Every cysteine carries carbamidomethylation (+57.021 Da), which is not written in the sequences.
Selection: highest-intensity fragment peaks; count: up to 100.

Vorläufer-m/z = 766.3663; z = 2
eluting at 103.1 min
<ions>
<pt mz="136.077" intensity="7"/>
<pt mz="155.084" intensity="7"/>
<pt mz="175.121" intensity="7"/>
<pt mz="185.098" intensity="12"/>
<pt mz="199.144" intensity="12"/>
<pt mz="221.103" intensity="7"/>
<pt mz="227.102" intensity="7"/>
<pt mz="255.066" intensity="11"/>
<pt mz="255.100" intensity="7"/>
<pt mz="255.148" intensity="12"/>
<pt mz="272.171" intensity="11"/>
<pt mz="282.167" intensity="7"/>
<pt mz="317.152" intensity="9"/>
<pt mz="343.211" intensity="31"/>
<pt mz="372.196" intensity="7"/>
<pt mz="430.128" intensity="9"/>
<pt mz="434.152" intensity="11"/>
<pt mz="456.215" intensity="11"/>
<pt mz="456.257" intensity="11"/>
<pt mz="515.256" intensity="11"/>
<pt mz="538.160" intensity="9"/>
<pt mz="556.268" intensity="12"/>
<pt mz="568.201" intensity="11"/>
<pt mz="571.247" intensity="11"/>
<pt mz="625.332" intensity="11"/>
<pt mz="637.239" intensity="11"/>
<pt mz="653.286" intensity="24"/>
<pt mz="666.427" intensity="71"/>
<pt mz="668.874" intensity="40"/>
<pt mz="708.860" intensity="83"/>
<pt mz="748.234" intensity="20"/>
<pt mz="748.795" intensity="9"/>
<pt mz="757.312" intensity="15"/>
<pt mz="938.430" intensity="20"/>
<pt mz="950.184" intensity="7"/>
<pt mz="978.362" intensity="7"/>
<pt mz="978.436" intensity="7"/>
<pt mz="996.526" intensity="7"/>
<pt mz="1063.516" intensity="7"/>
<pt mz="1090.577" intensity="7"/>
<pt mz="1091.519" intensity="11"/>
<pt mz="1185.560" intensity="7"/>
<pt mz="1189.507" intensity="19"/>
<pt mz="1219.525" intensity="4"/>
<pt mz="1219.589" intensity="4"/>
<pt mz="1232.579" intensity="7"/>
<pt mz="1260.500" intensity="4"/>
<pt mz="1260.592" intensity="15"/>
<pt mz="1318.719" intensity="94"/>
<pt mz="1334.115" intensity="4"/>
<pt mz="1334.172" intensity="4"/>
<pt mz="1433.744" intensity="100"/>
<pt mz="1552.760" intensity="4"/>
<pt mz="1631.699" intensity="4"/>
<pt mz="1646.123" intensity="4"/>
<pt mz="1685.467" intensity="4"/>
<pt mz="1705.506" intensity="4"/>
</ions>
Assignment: DPSRDQS(+79.97)PLLAPR
Match confidence: confident, 99%
Modifications: phosphorylation on S7; Explained intensity: 39%; Cleavages seen: 7 of 12; Neutral mass: 1530.718 Da; Stretches of unproven order: P2-R4, Q6-S7, P8-L10
Peak annotations: 1318.719: y12-H3PO4, 708.860: y12^2, 666.427: y6, 343.211: y3, 1189.507: b10, 255.148: y2-NH3, 272.171: y2, 456.215: b4, 571.247: b5, 175.121: y1

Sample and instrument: Sample conditions: organism: Physcomitrella patens. Digestion of the proteins employed trypsin. Instrument of acquisition: TripleTOF 5600.